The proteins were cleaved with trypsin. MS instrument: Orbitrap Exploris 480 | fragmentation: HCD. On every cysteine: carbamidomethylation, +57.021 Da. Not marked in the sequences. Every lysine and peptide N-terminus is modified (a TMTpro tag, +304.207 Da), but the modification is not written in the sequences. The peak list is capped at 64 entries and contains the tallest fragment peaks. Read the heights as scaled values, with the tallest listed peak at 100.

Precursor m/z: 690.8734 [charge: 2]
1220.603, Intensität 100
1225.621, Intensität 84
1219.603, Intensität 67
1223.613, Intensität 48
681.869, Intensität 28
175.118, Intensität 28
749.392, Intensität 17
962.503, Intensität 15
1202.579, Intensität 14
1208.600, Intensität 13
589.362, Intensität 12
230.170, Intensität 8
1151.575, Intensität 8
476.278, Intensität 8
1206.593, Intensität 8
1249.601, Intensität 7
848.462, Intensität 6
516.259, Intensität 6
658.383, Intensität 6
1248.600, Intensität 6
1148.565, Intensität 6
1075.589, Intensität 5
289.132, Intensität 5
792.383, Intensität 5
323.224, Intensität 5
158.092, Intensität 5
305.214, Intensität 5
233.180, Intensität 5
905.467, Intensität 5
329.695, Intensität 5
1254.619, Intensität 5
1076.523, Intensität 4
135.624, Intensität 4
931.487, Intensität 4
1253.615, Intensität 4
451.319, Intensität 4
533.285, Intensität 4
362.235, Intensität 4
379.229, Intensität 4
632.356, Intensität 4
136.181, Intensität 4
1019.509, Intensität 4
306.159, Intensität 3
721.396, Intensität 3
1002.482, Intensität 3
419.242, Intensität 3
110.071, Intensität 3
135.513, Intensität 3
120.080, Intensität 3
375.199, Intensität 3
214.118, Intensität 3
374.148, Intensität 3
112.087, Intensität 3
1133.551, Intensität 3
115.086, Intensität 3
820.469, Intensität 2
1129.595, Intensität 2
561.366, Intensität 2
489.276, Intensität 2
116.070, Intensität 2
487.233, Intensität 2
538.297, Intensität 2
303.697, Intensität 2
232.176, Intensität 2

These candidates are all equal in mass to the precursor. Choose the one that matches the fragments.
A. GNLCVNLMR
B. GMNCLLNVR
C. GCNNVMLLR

(A)
The b and y ions that match come to 15 for A, 3 for B and 3 for C.

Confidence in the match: 99%
Annotation: [(681.869, "p-18^2+"), (175.118, "y1"), (749.392, "b4"), (962.503, "b6"), (589.362, "b3"), (476.278, "b2"), (848.462, "b5"), (516.259, "y4-17"), (1075.589, "b7"), (289.132, "y2-17"), (792.383, "y6"), (158.092, "y1-17"), (305.214, "cleaved tag"), (905.467, "y7"), (533.285, "y4"), (362.235, "b1"), (632.356, "y5"), (1019.509, "y8"), (306.159, "y2"), (721.396, "a4"), (1002.482, "y8-17"), (419.242, "y3"), (374.148, "internal CVN"), (112.087, "imm(R-17)"), (820.469, "a5"), (561.366, "a3"), (487.233, "internal NLCV")]